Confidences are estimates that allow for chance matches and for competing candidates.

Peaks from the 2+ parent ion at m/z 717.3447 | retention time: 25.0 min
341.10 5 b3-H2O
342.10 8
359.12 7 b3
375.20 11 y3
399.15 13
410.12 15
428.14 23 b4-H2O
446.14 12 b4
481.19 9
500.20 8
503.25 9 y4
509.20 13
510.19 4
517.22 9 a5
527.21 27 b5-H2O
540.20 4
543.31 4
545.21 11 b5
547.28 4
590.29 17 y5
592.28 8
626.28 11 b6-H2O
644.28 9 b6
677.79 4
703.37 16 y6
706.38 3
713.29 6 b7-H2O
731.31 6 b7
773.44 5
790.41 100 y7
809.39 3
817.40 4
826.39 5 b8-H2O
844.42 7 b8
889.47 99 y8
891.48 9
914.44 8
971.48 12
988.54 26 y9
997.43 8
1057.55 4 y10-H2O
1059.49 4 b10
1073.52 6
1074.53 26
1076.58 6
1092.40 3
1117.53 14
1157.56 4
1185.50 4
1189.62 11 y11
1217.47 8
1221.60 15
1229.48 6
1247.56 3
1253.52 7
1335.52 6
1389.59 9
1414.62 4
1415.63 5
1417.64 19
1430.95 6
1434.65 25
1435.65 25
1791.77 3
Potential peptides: {"EDNSVVSLSQPKM": 0.99}
Modifications: none; Chemical formula: C59H100N16O23S; Calculated monoisotopic mass: 1432.6868 Da; Error: -8.3 ppm; Bond coverage: 9 of 12; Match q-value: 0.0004; Protein match: Transitional endoplasmic reticulum ATPase (VCP, P55072)

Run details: Species sampled: Homo sapiens. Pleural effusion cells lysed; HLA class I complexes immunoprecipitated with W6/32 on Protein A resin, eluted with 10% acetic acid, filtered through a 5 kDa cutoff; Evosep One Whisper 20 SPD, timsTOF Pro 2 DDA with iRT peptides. The sample: material: pleural effusion cells; clinical group: epithelioid malignant pleural mesothelioma; extract: HLA class I peptides (W6/32 immunoprecipitation). The experiment did not involve protease digestion of the sample. MS used: Bruker Daltonics timsTOF series.